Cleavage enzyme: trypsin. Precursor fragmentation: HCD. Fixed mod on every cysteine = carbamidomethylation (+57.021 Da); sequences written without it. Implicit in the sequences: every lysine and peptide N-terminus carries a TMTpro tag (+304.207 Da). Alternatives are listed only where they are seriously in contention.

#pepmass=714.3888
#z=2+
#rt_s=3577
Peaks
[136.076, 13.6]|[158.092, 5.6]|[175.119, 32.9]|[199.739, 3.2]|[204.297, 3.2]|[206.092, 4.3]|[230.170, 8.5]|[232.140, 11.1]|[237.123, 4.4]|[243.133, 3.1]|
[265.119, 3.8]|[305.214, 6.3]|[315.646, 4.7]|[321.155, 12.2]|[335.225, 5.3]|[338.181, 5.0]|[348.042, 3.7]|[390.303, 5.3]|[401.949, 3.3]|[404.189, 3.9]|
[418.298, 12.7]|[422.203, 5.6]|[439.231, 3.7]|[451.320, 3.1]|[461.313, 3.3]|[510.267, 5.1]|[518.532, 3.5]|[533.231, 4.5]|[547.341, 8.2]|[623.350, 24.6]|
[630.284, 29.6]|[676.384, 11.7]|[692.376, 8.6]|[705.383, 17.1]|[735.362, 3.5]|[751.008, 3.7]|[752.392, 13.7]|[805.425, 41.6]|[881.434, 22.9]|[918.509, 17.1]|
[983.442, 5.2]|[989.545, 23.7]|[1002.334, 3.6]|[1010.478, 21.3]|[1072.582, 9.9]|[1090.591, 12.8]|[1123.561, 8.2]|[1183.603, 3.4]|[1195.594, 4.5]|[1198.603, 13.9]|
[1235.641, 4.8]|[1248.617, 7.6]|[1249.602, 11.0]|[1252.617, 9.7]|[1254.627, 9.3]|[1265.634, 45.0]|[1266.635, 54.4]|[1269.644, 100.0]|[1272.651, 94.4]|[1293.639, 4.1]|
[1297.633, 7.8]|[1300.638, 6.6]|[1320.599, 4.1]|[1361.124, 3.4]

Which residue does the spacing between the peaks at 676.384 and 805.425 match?
The distance between the peaks is 129.041, which fits the residue mass of glutamate (E), 129.043.

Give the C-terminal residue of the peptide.
It is arginine (R).

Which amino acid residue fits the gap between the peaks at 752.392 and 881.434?
The observed gap, 129.042, agrees with the residue mass of glutamine (Q) with deamidation, 129.043.

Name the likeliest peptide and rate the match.
* LEQ(deam)EIATYR 99%

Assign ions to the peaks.
immonium Y 136.076
y1-NH3 158.092
y1 175.119
tag ion 305.214
y2-NH3 321.155
y2 338.181
a1 390.303
b1 418.298
y3-NH3 422.203
y3 439.231
y4 510.267
b2 547.341
y5 623.350
b3 676.384
prec-H2O 2+ 705.383
y6-NH3 735.362
y6 752.392
b4 805.425
y7 881.434
b5 918.509
b6 989.545
y8 1010.478
b7-H2O 1072.582
b7 1090.591
b8-H2O 1235.641

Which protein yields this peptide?
Keratin, type I cytoskeletal 20 (Krt20, Q9D312), residues 370 to 378 (other genes whose proteins hold it: 13).